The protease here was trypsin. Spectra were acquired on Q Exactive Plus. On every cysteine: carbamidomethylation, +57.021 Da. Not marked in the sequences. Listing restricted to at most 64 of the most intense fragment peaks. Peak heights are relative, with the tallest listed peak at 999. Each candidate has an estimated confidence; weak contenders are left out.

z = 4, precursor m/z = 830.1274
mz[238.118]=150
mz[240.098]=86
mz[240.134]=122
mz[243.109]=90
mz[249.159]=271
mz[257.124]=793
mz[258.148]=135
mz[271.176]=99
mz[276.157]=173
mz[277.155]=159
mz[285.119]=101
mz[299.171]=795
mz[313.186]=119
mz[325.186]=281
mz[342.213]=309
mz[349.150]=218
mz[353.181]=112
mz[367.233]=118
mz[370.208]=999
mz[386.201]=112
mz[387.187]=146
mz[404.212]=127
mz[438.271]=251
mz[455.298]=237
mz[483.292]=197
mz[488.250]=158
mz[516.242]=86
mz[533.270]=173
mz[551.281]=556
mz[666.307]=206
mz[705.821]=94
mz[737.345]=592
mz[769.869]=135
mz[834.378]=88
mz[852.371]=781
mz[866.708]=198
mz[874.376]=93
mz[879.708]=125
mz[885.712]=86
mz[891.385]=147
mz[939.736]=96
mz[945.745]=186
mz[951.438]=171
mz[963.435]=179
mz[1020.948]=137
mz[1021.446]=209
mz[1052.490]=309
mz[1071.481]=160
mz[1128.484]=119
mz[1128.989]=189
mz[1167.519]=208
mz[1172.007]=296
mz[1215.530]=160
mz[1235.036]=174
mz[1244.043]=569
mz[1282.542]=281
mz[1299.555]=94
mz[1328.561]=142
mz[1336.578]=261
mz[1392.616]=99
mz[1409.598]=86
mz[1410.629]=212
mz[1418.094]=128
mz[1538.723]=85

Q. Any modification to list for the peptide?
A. No, none to report.

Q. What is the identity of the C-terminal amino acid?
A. K = lysine.

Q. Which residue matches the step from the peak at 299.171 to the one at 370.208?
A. Taking the difference yields 71.037, in agreement with alanine (A), residue mass 71.037.

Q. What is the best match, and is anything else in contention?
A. IGQAIYGQGSSNTDEEEKKDDTVDADFQEK (high)

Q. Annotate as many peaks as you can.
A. int(GQG) 243.109, int(IY-CO) 249.159, int(GQA) 257.124, y2-H2O 258.148, a3 271.176, y2 276.157, int(IY) 277.155, b3 299.171, int(QAI) 313.186, a4 342.213, int(YGQ) 349.150, b4-NH3 353.181, b4 370.208, y3-H2O 386.201, y3-NH3 387.187, y3 404.212, a5 455.298, b5 483.292, y4-H2O 533.270, y4 551.281, y5 666.307, y12²⁺ 705.821, y6 737.345, y13²⁺ 769.869, y14²⁺ 834.378, y7 852.371, y24³⁺ 891.385, y25³⁺ 945.745, y8 951.438, y16²⁺ 963.435, y17²⁺ 1020.948, y17²⁺ iso1 1021.446, y9 1052.490, y18²⁺ 1071.481, y19²⁺ 1128.484, y19²⁺ iso1 1128.989, y10 1167.519, y20²⁺ 1172.007, y21²⁺ 1215.530, y22-H2O²⁺ 1235.036, y22²⁺ 1244.043, y11 1282.542, y23-NH3²⁺ 1299.555, y24²⁺ 1336.578, b14 1392.616, y25-NH3²⁺ 1409.598, y12 1410.629, y25²⁺ 1418.094, y13 1538.723

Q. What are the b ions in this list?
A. b3, b4, b5 and b14.

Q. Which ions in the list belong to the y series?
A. y2, y3, y4, y5, y6, y7, y8, y9, y10, y11, y12, y13, y14, y16, y17, y18, y19, y20, y21, y22, y24 and y25.